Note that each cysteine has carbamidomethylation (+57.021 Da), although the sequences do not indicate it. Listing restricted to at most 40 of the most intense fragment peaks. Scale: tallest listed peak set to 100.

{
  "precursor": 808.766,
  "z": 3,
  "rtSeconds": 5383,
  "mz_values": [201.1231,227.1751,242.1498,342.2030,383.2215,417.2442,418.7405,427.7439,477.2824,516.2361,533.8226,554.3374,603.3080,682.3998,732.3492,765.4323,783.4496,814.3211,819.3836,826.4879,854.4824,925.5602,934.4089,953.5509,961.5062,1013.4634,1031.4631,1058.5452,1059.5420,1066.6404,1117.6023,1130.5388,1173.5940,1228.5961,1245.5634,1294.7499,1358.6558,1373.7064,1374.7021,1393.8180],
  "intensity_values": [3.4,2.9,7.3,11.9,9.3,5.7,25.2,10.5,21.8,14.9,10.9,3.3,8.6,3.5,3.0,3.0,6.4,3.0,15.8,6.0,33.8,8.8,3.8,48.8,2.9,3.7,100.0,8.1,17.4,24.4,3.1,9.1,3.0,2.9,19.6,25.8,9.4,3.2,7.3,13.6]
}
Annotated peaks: y2-NH3 = 201.1231, int LL = 227.1751, int LLD = 342.2030, b8-H2O++ = 383.2215, y4 = 417.2442, b9-H2O++ = 418.7405, b9++ = 427.7439, b10++ = 477.2824, y10++ = 516.2361, b11++ = 533.8226, b5 = 554.3374, y6 = 603.3080, b7 = 682.3998, y7 = 732.3492, b8-H2O = 765.4323, b8 = 783.4496, y8 = 819.3836, a9 = 826.4879, b9 = 854.4824, a10 = 925.5602, y9 = 934.4089, b10 = 953.5509, y10-H2O = 1013.4634, y10 = 1031.4631, b11 = 1066.6404, y11 = 1130.5388, y12 = 1245.5634, b13 = 1294.7499, y13 = 1358.6558, b14 = 1393.8180
Assignment: RLVGQGATAVLLDVPDSEGEAQAK (0.99)
Mods: none; Elemental formula: C103H174N30O37; Backbone bonds with an ion: 14 of 23; Source protein: 3-hydroxyacyl-CoA dehydrogenase type-2 (Hsd17b10, A2AFQ2); Location: 29-52; Measured neutral mass: 2423.276 Da; Order not fixed by the main ion series: R1-Q5, G6-A7, G19-E20, A21-K24

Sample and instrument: The sample is from Mus musculus. Experimental condition: strain: LLCsr; tumor type: lung cancer; extract: membrane-enriched fraction. The proteins were cleaved with trypsin. How were the spectra acquired? On Q Exactive, using HCD.